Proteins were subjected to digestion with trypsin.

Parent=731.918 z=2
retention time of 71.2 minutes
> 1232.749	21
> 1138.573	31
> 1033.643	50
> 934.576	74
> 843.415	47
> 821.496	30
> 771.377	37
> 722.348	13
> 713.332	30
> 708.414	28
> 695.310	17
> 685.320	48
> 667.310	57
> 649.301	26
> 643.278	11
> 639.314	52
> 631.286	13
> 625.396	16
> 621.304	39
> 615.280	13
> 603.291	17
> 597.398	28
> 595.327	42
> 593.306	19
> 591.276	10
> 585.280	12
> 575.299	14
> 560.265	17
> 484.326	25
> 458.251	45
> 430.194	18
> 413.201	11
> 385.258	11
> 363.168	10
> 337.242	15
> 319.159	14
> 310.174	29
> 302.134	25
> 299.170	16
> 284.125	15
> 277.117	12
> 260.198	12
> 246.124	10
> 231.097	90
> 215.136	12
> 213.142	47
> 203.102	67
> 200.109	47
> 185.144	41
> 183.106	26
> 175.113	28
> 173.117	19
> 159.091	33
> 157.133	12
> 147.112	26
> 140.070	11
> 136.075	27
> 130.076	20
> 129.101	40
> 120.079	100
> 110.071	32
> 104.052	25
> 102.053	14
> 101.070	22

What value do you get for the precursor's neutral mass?
Neutral mass: 1461.821 Da; formula: (m/z − 1.00728) × 2.

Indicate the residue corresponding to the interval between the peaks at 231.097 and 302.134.
The residue mass of alanine (A) is 71.037, which matches the gap of 71.037.

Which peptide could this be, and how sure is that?
1. TEAQVLLLWVYK | almost certain

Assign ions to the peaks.
147.11 [y1] | 310.17 [y2] | 595.33 [y4] | 708.41 [y5] | 821.50 [y6] | 934.58 [y7] | 1033.64 [y8] | 1232.75 [y10] | 231.10 [b2] | 302.13 [b3] | 430.19 [b4] | 129.10 [y1-H2O] | 284.13 [b3-H2O] | 203.10 [a2] | 299.17 [AQV internal] | 101.07 [Imm-Q] | 136.08 [Imm-Y] | 159.09 [Imm-W]

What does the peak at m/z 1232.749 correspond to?
Ion: y10. m/z: 1232.749. Corresponds to the last 10 residues (AQVLLLWVYK), charge 1+.